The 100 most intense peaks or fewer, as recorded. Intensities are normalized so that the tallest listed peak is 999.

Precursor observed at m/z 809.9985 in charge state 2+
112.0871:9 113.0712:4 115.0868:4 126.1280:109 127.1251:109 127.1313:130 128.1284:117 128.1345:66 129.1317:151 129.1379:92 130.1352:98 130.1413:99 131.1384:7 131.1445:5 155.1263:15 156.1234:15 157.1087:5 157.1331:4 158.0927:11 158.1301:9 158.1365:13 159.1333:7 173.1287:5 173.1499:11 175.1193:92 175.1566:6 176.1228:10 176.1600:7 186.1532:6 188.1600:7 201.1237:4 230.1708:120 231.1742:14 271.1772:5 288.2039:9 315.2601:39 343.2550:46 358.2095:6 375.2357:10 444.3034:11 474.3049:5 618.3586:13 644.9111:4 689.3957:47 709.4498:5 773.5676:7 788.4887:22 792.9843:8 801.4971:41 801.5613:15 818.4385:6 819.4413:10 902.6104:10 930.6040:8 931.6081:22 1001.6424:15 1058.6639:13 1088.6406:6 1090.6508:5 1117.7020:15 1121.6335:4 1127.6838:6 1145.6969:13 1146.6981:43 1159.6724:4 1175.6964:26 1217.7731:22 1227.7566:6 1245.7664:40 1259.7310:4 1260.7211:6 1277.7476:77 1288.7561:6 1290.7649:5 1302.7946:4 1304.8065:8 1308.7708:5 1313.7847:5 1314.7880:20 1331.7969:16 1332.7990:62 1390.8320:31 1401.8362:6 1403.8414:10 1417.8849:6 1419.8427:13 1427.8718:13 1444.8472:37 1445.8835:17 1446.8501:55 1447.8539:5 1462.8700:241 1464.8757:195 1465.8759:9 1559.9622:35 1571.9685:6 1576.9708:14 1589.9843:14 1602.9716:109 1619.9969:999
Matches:
#1 (+229.16)-ITK(+229.16)EAGSVSLR [99%]
Formula: C65[13C]8H129N17[15N]2O21
Bonds covered: 10 of 10
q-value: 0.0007
Protein: Spectrin alpha chain, non-erythrocytic 1 (SPTAN1, Q13813)
Protein's organism: Homo sapiens
Explained peaks: 112.0871 is R-NH3 immonium, 126.1280 is tag reporter, 127.1251 is tag reporter, 127.1313 is tag reporter, 128.1284 is tag reporter, 128.1345 is tag reporter, 129.1317 is tag reporter, 129.1379 is tag reporter, 130.1352 is tag reporter, 130.1413 is tag reporter, 131.1384 is tag reporter, 131.1445 is tag reporter, 157.1087 is y(1)-H2O, 158.0927 is y(1)-NH3, 175.1193 is y(1), 176.1228 is y(1) isotope, 230.1708 is intact tag, 231.1742 is intact tag isotope, 271.1772 is y(2)-NH3, 288.2039 is y(2), 315.2601 is a(1), 343.2550 is b(1), 358.2095 is y(3)-NH3, 375.2357 is y(3), 444.3034 is b(2), 474.3049 is y(4), 618.3586 is y(6), 689.3957 is y(7), 773.5676 is a(3), 801.5613 is b(3), 818.4385 is y(8), 902.6104 is a(4), 930.6040 is b(4), 1001.6424 is b(5), 1058.6639 is b(6), 1117.7020 is a(7), 1127.6838 is b(7)-H2O, 1145.6969 is b(7), 1175.6964 is y(9), 1313.7847 is b(9)-H2O, 1331.7969 is b(9)

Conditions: Species: Homo sapiens. Recorded for this sample: strain: iPSC line with NKX2-1 GFP and SFTPC tdTomato reporters; material: iPSC-derived alveolar epithelial type 2 cells; genotype: doxycycline-inducible KRAS G12D in AAVS1; extract: whole proteome; tmt mix: doxycycline vs vehicle. Digestion enzyme: trypsin. Instrument used: Q Exactive HF-X. Note that fragments of known charge are reported as if singly charged.